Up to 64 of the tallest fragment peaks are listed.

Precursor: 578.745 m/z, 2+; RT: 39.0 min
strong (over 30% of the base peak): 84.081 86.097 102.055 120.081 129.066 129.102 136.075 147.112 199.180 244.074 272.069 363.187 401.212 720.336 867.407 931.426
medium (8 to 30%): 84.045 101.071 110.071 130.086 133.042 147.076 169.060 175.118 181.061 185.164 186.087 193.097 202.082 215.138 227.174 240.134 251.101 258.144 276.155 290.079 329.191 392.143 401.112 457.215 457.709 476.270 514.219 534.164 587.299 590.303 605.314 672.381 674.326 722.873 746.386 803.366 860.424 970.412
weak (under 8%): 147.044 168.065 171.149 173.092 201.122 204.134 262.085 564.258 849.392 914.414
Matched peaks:
y1 +K: 147.112
y2 +E: 276.155
y3 +S: 363.187
y4 +L: 476.270
y5 +E: 605.314
y6 +D: 720.336
y7 +F: 867.407
y8 2+ +C(cam): 514.219
b2 +EC(cam): 290.079
y1-H2O: 129.102
y1-NH3: 130.086
y2-H2O: 258.144
y5-H2O: 587.299
y7-H2O: 849.392
b2-H2O: 272.069
b4-H2O: 534.164
a1: 102.055
a2: 262.085
int LS: 201.122
int FDE: 392.143
E-H2O immonium: 84.045
K-NH3 immonium: 84.081
L/I immonium: 86.097
F immonium: 120.081
C(cam) immonium: 133.042
Proposed peptide: EC(cam)FDELSEK
Chance of being right: 99%
Modifications: carbamidomethylation on C2
Chemical formula: C48H73N11O20S
Calculated mass: 1155.4754 Da
Explained intensity: 56%
Bond coverage: 8 of 8
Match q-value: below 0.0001
Precursor neutral mass: 1155.475 Da

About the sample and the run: This one is from Nasonia vitripennis. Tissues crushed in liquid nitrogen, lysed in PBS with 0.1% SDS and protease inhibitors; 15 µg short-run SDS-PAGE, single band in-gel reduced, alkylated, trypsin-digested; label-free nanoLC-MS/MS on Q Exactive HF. The digestion used trypsin. Spectrometer: Q Exactive HF.